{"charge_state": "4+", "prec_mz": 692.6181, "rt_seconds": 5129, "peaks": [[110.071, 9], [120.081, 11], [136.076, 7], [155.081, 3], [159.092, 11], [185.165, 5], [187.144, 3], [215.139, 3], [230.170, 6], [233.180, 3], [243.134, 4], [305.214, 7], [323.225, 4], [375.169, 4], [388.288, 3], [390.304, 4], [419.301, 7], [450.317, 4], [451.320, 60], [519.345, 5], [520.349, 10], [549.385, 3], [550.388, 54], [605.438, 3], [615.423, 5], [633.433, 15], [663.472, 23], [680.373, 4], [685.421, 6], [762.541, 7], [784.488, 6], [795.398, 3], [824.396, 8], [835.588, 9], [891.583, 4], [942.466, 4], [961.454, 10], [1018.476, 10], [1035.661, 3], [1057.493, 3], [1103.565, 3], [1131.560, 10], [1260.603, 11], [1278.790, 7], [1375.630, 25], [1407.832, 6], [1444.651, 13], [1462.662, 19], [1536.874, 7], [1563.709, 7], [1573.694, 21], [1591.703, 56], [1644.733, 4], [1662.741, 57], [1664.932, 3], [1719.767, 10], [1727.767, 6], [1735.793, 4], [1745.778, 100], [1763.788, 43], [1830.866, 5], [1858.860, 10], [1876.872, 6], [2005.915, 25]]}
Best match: [+304.2071]-C[+57.0215]EVMHGIEDSEATLEVIVK[+304.2071] 99%
Calculated mass: 2766.4429 Da
Precursor mass error: +0.1 ppm
Share of listed intensity explained: 76%
Backbone bonds with an ion: 15 of 18
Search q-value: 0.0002
Measured neutral mass: 2766.443 Da
Interpreted peaks: 110.071 [imm. H], 187.144 [internal TL-CO], 215.139 [internal TL], 243.134 [internal IE], 305.214 [intact tag], 451.320 [y1], 550.388 [y2], 663.472 [y3], 762.541 [y4], 824.396 [b4], 891.583 [y5], 961.454 [b5], 1018.476 [b6], 1103.565 [a7], 1131.560 [b7], 1260.603 [b8], 1375.630 [b9], 1444.651 [b10-H2O], 1462.662 [b10], 1563.709 [a11], 1573.694 [b11-H2O], 1591.703 [b11], 1644.733 [b12-H2O], 1662.741 [b12], 1735.793 [a13], 1745.778 [b13-H2O], 1763.788 [b13], 1858.860 [b14-H2O], 1876.872 [b14], 2005.915 [b15]

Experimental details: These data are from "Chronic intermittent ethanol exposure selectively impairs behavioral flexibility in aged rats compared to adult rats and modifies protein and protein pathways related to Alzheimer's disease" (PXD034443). The sample under study is from Rattus norvegicus. Digestion of the proteins employed trypsin. Which instrument? Q Exactive HF.